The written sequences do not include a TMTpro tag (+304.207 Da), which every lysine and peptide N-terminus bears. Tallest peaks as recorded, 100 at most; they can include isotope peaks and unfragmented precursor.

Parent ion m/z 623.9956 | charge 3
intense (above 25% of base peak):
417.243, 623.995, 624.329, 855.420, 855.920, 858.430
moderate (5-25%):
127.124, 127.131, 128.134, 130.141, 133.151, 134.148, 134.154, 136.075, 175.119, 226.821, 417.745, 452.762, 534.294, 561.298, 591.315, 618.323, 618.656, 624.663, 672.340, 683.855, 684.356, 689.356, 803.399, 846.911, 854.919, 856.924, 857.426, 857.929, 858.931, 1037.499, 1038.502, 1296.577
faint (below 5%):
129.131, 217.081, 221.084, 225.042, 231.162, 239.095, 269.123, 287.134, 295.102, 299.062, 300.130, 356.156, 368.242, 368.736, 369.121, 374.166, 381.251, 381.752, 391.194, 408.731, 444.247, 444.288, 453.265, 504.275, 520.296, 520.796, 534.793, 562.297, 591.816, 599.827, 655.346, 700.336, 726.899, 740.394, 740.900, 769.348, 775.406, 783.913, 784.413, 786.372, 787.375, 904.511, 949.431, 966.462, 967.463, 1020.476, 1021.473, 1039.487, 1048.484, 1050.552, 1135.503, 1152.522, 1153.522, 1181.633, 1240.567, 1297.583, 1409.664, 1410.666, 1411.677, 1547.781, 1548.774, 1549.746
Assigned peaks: 175.12 [y1 +R], 391.19 [y3 +SE], 504.28 [y4 +L], 561.30 [y5 +G], 689.36 [y6 +Q], 803.40 [y7 +N], 966.46 [y8 +Y], 1037.50 [y9 +A], 1152.52 [y10 +D], 1296.58 [y12 +GS], 1409.66 [y13 +I], 231.16 [b1^2 +R], 417.24 [b5^2], 904.51 [b6 +A], 452.76 [b6^2], 534.29 [b7^2 +Y], 591.32 [b8^2 +N], 655.35 [b9^2 +Q], 683.86 [b10^2 +G], 740.39 [b11^2 +L], 783.91 [b12^2 +S], 287.13 [y2-NH3], 374.17 [y3-NH3], 786.37 [y7-NH3], 949.43 [y8-NH3], 1020.48 [y9-NH3], 1135.50 [y10-NH3], 408.73 [b5-NH3^2], 444.25 [b6-NH3^2], 1050.55 [b7-NH3], 775.41 [b12-NH3^2], 618.32 [precursor-NH3^3], 624.00 [precursor^3], 217.08 [internal-SE], 300.13 [internal-NQG], 136.08 [imm Y], 127.12 [reporter], 127.13 [reporter], 128.13 [reporter], 129.13 [reporter], 130.14 [reporter], 133.15 [reporter], 134.15 [reporter], 134.15 [reporter], 417.75 [b5^2 13C], 453.27 [b6^2 13C], 534.79 [b7^2 13C], 562.30 [y5 13C], 591.82 [b8^2 13C], 618.66 [precursor-NH3^3 13C], 624.33 [precursor^3 13C], 624.66 [precursor^3 13C2], 684.36 [b10^2 13C], 740.90 [b11^2 13C], 784.41 [b12^2 13C], 787.38 [y7-NH3 13C], 967.46 [y8 13C], 1021.47 [y9-NH3 13C], 1038.50 [y9 13C], 1153.52 [y10 13C], 1297.58 [y12 13C], 1410.67 [y13 13C], 1411.68 [y13 13C2]
Possible identities:
#1 RIGSDAYNQGLSER [almost certain, 99%]
Formula: C72[13C]7H129N23[15N]2O27
Bonds covered: 12 of 13
Measured neutral mass: 1868.965 Da
Termini: one end was not made by the enzyme

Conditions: Enzyme used for proteolysis: trypsin. Which instrument? Orbitrap Fusion Lumos.